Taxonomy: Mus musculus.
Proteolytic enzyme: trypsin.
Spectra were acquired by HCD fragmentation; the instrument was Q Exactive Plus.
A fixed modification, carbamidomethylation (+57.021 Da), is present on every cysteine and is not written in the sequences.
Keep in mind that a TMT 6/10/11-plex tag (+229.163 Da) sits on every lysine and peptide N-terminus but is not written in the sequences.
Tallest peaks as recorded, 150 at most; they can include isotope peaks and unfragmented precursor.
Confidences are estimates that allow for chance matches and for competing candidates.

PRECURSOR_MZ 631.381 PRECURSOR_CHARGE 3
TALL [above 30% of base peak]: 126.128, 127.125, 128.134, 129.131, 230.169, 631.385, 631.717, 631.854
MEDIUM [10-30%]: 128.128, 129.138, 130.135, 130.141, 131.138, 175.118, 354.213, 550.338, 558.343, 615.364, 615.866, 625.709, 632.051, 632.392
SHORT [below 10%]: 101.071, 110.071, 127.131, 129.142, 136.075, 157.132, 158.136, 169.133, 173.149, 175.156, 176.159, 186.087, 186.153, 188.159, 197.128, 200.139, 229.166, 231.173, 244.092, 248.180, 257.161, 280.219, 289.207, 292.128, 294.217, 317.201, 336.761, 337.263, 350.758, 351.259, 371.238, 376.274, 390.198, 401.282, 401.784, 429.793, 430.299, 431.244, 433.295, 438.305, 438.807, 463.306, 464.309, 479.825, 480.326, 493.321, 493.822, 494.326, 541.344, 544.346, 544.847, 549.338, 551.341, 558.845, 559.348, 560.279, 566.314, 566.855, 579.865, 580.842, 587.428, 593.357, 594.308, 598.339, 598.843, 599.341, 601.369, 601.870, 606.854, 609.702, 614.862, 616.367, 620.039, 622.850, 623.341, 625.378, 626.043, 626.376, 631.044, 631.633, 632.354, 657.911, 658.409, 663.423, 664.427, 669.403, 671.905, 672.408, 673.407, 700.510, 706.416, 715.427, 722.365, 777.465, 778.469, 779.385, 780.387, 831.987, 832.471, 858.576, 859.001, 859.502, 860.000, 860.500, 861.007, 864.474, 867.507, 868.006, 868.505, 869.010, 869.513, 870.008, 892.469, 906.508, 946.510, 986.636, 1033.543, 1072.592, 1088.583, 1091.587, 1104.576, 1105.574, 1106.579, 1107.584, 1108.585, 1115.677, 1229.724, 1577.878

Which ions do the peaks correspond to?
376.274 y1 +K, 463.306 y2 +S, 550.338 y3 +S, 663.423 y4 +I, 777.465 y5 +N, 906.508 y6 +E, 1091.587 y8 +GQ, 587.428 b1 +K, 294.217 b1²⁺, 700.510 b2 +L, 350.758 b2²⁺, 401.282 b3²⁺ +T, 858.576 b4 +G, 429.793 b4²⁺, 986.636 b5 +Q, 493.822 b5²⁺, 1115.677 b6 +E, 558.343 b6²⁺, 1229.724 b7 +N, 615.364 b7²⁺, 671.905 b8²⁺ +I, 715.427 b9²⁺ +S, 549.338 b6-H2O²⁺, 606.854 b7-NH3²⁺, 706.416 b9-H2O²⁺, 625.378 prec-H2O³⁺, 625.709 prec-NH3³⁺, 631.385 prec³⁺, 101.071 Q immonium, 230.169 cleaved tag, 126.128 tag reporter, 127.125 tag reporter, 127.131 tag reporter, 128.128 tag reporter, 128.134 tag reporter, 129.131 tag reporter, 129.138 tag reporter, 129.142 tag reporter, 130.135 tag reporter, 130.141 tag reporter, 131.138 tag reporter, 231.173 cleaved tag+i, 351.259 b2²⁺+i, 401.784 b3²⁺+i, 430.299 b4²⁺+i, 464.309 y2+i, 494.326 b5²⁺+i, 551.341 y3+i, 558.845 b6²⁺+i, 559.348 b6²⁺+2i, 615.866 b7²⁺+i, 616.367 b7²⁺+2i, 626.043 prec-NH3³⁺+i, 626.376 prec-NH3³⁺+2i, 631.717 prec³⁺+i, 632.051 prec³⁺+2i, 664.427 y4+i, 672.408 b8²⁺+i, 778.469 y5+i

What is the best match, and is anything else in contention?
1. KLTGQENISSK - 0.99